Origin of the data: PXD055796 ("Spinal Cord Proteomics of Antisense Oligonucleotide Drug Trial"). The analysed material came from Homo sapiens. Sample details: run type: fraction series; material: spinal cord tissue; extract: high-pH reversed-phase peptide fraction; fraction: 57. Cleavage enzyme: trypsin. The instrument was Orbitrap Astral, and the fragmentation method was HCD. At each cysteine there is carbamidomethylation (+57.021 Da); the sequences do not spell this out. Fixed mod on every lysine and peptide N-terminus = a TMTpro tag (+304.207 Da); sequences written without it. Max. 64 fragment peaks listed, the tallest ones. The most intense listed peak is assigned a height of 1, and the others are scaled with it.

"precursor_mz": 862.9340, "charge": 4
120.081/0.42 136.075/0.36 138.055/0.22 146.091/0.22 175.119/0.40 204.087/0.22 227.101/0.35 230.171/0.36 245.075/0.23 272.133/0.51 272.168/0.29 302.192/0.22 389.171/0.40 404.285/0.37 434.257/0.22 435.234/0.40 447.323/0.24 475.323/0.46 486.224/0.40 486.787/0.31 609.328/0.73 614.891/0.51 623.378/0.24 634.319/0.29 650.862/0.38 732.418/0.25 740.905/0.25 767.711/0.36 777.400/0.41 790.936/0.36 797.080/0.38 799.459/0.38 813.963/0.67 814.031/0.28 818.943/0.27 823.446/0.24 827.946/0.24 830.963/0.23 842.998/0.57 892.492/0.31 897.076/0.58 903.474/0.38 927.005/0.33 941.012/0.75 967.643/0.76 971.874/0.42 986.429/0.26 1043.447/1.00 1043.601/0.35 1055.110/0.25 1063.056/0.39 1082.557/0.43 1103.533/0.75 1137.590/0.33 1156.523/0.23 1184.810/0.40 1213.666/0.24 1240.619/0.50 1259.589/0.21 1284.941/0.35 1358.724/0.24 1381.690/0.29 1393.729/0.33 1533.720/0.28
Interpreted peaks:
* 1043.447 = y_9
* 941.012 = b_12 2+
* 120.081 = immonium F
* 435.234 = y_3
* 175.119 = y_1
* 799.459 = b_9 2+
* 404.285 = b_1
* 790.936 = b_9-NH3 2+
* 136.075 = immonium Y
* 272.168 = y_2
* 818.943 = b_10-H2O 2+
* 986.429 = y_8
* 732.418 = b_4
* 827.946 = b_10 2+
* 1156.523 = y_10
Peptide call: VQAENDFGKGPEPESVIGYSGEDYPR (confidence 90%)
Modifications: only the fixed ones
Calculated monoisotopic mass: 3447.7080 Da
Precursor mass error: -0.3 ppm
Bond coverage: 11 of 25
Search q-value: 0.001
Organism: Homo sapiens
Observed mass: 3447.707 Da
Order taken from the database: Q2-E4, N5-K9, P11-E12, P13-V16, Y19-D23